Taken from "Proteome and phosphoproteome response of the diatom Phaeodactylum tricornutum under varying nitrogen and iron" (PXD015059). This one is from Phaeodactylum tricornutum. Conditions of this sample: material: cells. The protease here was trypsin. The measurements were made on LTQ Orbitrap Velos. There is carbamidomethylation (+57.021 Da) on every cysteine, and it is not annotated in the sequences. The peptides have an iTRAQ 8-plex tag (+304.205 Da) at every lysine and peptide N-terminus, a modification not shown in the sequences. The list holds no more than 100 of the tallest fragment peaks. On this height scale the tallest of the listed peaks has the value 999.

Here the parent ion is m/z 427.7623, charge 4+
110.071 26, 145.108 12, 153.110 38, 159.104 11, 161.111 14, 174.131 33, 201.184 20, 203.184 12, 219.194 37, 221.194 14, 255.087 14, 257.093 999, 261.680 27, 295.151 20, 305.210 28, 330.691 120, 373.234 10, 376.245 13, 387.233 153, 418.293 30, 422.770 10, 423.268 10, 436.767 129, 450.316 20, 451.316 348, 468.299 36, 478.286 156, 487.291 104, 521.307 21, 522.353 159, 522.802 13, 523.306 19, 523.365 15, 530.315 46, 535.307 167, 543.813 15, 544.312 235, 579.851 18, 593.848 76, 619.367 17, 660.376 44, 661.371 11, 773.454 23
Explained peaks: 110.07 = imm H | 261.68 = y2++ | 305.21 = whole tag | 330.69 = b3++ | 376.25 = b1+ | 387.23 = b4++ | 436.77 = b5++ | 451.32 = y1+ | 468.30 = y6++ | 478.29 = b6-H2O++ | 487.29 = b6++ | 522.35 = y2+ | 535.31 = b7-H2O++ | 544.31 = b7++ | 593.85 = b8++ | 660.38 = b3+ | 773.45 = b4+
Possible identities:
  AFHIVTNVAK - confident
Modifications: only the fixed ones; Error: -5.4 ppm; Share of listed intensity explained: 55%; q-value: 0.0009; Neutral mass: 1707.020 Da